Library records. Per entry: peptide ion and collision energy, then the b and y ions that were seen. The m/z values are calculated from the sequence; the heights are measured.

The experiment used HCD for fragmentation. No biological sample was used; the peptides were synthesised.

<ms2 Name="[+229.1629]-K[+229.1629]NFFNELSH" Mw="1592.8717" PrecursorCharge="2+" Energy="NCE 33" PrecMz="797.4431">
<peak_mz>156.077 243.109 356.193 485.235 498.308 555.329 587.428 599.278 619.850 676.392 701.471 719.908 848.539 995.608 1007.458 1109.651 1238.693 1351.777 1438.809</peak_mz>
<rel_int>100 40 8 3 6 25 11 3 93 37 6 39 6 6 3 10 24 12 14</rel_int>
<assignment>"y_1" "y_2" "y_3" "y_4" "b_4++" "b_5++" "b_1" "y_5" "b_6++" "b_7++" "b_2" "b_8++" "b_3" "b_4" "y_8" "b_5" "b_6" "b_7" "b_8"</assignment>
</ms2>

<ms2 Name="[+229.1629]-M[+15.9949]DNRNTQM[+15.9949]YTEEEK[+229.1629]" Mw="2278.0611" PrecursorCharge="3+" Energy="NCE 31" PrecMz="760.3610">
<peak_mz>376.276 377.206 381.692 438.713 489.237 492.233 505.318 514.261 553.267 587.779 626.784 634.361 708.316 758.840 759.353 763.404 823.361 837.404 864.451 887.882 894.425 951.939 1027.515 1174.550 1302.609</peak_mz>
<rel_int>31 5 5 4 4 49 30 4 9 2 11 36 12 6 11 36 10 3 48 10 100 17 21 6 3</rel_int>
<assignment>"y_1" "b_1" "b_4++" "b_5++" "b_6++" "b_2" "y_2" "y_6++" "b_7++" "y_7++" "b_8++" "y_3" "b_9++" "b_10++" "y_10++" "y_4" "b_11++" "y_11++" "y_5" "b_12++" "y_12++" "y_13++" "y_6" "y_7" "y_8"</assignment>
</ms2>

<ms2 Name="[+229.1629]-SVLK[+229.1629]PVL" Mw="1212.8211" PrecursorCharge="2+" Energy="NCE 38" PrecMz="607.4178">
<peak_mz>231.170 317.202 328.223 416.271 443.810 492.336 529.355 541.871 685.481 798.565 886.613 897.633</peak_mz>
<rel_int>4 24 9 30 100 7 30 48 18 12 6 8</rel_int>
<assignment>"y_2" "b_1" "y_3" "b_2" "b_4++" "b_5++" "b_3" "b_6++" "y_4" "y_5" "b_4" "y_6"</assignment>
</ms2>

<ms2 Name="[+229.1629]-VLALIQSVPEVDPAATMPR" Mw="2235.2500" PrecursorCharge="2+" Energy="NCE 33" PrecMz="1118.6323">
<peak_mz>175.119 272.172 329.239 403.212 442.323 504.260 513.360 626.444 739.528 743.387 858.414 867.586 954.619 957.482 1053.687 1183.578 1279.782 1282.646 1369.678 1493.878 1497.737 1610.821 1723.905 1794.942 1908.026</peak_mz>
<rel_int>6 3 19 2 18 2 31 35 21 100 2 14 13 3 7 29 1 5 10 5 9 8 4 4 3</rel_int>
<assignment>"y_1" "y_2" "b_1" "y_3" "b_2" "y_4" "b_3" "b_4" "b_5" "y_7" "y_8" "b_6" "b_7" "y_9" "b_8" "y_11" "b_10" "y_12" "y_13" "b_12" "y_14" "y_15" "y_16" "y_17" "y_18"</assignment>
</ms2>

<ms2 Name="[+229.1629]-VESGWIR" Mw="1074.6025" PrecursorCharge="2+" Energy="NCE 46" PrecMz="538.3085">
<peak_mz>175.119 288.203 329.239 458.281 474.282 531.304 545.313 602.335 618.336 747.378 788.414</peak_mz>
<rel_int>100 10 28 36 2 5 36 82 26 10 10</rel_int>
<assignment>"y_1" "y_2" "b_1" "b_2" "y_3" "y_4" "b_3" "b_4" "y_5" "y_6" "b_5"</assignment>
</ms2>

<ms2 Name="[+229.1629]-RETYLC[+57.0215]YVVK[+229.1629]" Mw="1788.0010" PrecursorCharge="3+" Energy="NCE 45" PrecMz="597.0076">
<peak_mz>193.639 258.161 308.684 369.242 376.276 386.271 390.216 446.758 475.344 515.314 526.773 574.413 608.305 616.362 737.476 779.425 892.509 897.507 1052.540 1215.603 1314.671</peak_mz>
<rel_int>8 10 18 10 100 11 21 19 96 5 23 36 4 12 13 24 16 5 7 4 1</rel_int>
<assignment>"b_1++" "b_2++" "b_3++" "y_4++" "y_1" "b_1" "b_4++" "b_5++" "y_2" "b_2" "b_6++" "y_3" "b_7++" "b_3" "y_4" "b_4" "b_5" "y_5" "b_6" "b_7" "b_8"</assignment>
</ms2>

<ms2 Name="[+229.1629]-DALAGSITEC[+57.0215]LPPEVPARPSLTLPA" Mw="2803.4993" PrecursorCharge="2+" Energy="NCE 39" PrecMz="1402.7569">
<peak_mz>187.108 345.197 416.234 529.318 600.355 601.356 657.377 698.408 744.409 854.509 857.493 925.547 958.541 1022.599 1087.583 1121.668 1247.614 1250.710 1347.763 1360.698 1444.816 1557.900 1717.931 1948.021</peak_mz>
<rel_int>14 78 100 97 57 8 40 4 63 6 26 3 15 27 23 31 25 6 12 11 64 6 7 3</rel_int>
<assignment>"y_2" "b_1" "b_2" "b_3" "b_4" "y_6" "b_5" "y_7" "b_6" "y_8" "b_7" "y_9" "b_8" "y_10" "b_9" "y_11" "b_10" "y_12" "y_13" "b_11" "y_14" "y_15" "y_16" "y_18"</assignment>
</ms2>

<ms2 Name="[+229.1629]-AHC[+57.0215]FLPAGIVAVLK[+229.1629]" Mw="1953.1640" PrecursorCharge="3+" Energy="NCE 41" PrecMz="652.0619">
<peak_mz>219.637 299.652 301.207 373.186 376.276 429.728 438.266 478.255 489.360 513.773 542.284 588.428 598.297 598.826 659.465 745.365 758.534 858.449 871.618 928.639 1026.539 1083.561 1096.729 1196.645</peak_mz>
<rel_int>4 77 13 95 100 77 50 10 97 12 29 48 43 4 56 49 25 65 2 4 2 11 3 2</rel_int>
<assignment>"b_2++" "b_3++" "b_1" "b_4++" "y_1" "b_5++" "b_2" "b_6++" "y_2" "b_7++" "b_8++" "y_3" "b_3" "b_9++" "y_4" "b_4" "y_5" "b_5" "y_6" "y_7" "b_7" "b_8" "y_9" "b_9"</assignment>
</ms2>

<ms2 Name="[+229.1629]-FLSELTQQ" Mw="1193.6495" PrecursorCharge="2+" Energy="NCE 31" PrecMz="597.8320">
<peak_mz>147.076 275.135 376.183 377.239 490.323 577.355 706.397 819.481 920.529 1048.588</peak_mz>
<rel_int>34 7 2 12 15 17 100 95 46 19</rel_int>
<assignment>"y_1" "y_2" "y_3" "b_1" "b_2" "b_3" "b_4" "b_5" "b_6" "b_7"</assignment>
</ms2>

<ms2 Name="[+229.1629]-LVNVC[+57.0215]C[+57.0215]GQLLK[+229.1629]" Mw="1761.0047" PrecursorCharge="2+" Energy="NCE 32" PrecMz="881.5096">
<peak_mz>343.254 376.276 442.323 489.360 556.366 602.444 655.434 730.502 787.524 815.465 947.555 975.495 1032.517 1107.585 1160.575 1206.654 1273.659 1320.697 1386.744 1419.765</peak_mz>
<rel_int>100 87 58 37 57 26 43 8 25 23 30 13 9 56 36 24 30 51 26 35</rel_int>
<assignment>"b_1" "y_1" "b_2" "y_2" "b_3" "y_3" "b_4" "y_4" "y_5" "b_5" "y_6" "b_6" "b_7" "y_7" "b_8" "y_8" "b_9" "y_9" "b_10" "y_10"</assignment>
</ms2>

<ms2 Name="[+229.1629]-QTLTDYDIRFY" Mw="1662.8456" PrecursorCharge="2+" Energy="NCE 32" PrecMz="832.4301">
<peak_mz>329.150 358.229 459.276 485.251 572.361 598.335 668.359 673.408 713.362 741.893 788.435 876.425 951.498 991.452 1066.525 1092.500 1179.609 1205.584 1306.631</peak_mz>
<rel_int>3 12 7 3 8 100 14 5 2 3 31 21 4 2 65 4 3 3 8</rel_int>
<assignment>"y_2" "b_1" "b_2" "y_3" "b_3" "y_4" "b_9++" "b_4" "y_5" "b_10++" "b_5" "y_6" "b_6" "y_7" "b_7" "y_8" "b_8" "y_9" "y_10"</assignment>
</ms2>

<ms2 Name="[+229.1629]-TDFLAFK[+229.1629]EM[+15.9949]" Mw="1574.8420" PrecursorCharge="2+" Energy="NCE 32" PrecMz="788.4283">
<peak_mz>166.053 331.218 446.245 593.313 641.384 652.354 705.905 706.397 777.434 799.422 870.459 924.503 983.543 1130.612 1245.639</peak_mz>
<rel_int>3 15 79 26 40 8 69 100 41 11 15 20 6 17 7</rel_int>
<assignment>"y_1" "b_1" "b_2" "b_3" "b_7++" "y_3" "b_8++" "b_4" "b_5" "y_4" "y_5" "b_6" "y_6" "y_7" "y_8"</assignment>
</ms2>